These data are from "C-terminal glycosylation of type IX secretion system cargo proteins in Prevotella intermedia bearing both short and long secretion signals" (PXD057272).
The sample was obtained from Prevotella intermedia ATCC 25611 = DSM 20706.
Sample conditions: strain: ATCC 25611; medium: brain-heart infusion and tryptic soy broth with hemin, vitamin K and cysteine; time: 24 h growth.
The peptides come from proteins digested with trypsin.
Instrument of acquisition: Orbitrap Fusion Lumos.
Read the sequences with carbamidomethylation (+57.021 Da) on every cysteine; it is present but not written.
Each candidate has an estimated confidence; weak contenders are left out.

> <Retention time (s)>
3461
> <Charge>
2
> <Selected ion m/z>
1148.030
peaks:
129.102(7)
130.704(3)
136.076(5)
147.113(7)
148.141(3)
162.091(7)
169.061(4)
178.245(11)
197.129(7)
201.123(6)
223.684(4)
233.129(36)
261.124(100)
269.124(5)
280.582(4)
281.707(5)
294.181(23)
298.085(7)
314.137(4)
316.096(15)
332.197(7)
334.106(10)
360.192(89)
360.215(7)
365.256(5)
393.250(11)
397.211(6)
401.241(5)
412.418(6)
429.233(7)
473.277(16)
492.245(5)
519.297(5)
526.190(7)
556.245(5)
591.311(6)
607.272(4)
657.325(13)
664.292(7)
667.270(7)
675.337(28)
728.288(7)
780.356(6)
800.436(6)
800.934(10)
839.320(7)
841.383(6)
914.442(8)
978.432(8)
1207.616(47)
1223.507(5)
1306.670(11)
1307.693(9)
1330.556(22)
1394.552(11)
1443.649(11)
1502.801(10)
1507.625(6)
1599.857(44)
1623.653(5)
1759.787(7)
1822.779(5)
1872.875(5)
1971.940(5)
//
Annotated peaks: 147.113 (y1) | 294.181 (y2) | 556.245 (y4) | 728.288 (y6) | 841.383 (y7) | 978.432 (y8) | 1394.552 (y12) | 1507.625 (y13) | 1822.779 (y16) | 261.124 (b2) | 360.192 (b3) | 473.277 (b4) | 675.337 (b6) | 129.102 (y1-H2O) | 492.245 (y4-CH4SO) | 607.272 (y5-CH4SO) | 664.292 (y6-CH4SO) | 914.442 (y8-CH4SO) | 1330.556 (y12-CH4SO) | 1443.649 (y13-CH4SO) | 657.325 (b6-H2O) | 162.091 (a1) | 233.129 (a2) | 332.197 (a3) | 201.123 (internal LS) | 429.233 (internal LSDI) | 136.076 (immonium Y)
Rank 1: [Delta:H(2)C(2)]-YAVLSDILGDEDHLGDM[Oxidation]DFK
ID confidence: 90%
PTMs: an acetaldehyde adduct on the N-terminus and oxidation on M17
Share of listed intensity explained: 58%
Species: Prevotella intermedia
Neutral mass: 2294.045 Da
Residues the ladder does not order: Y1-A2, S5-D6, G9-D12, G15-D16, M17-D18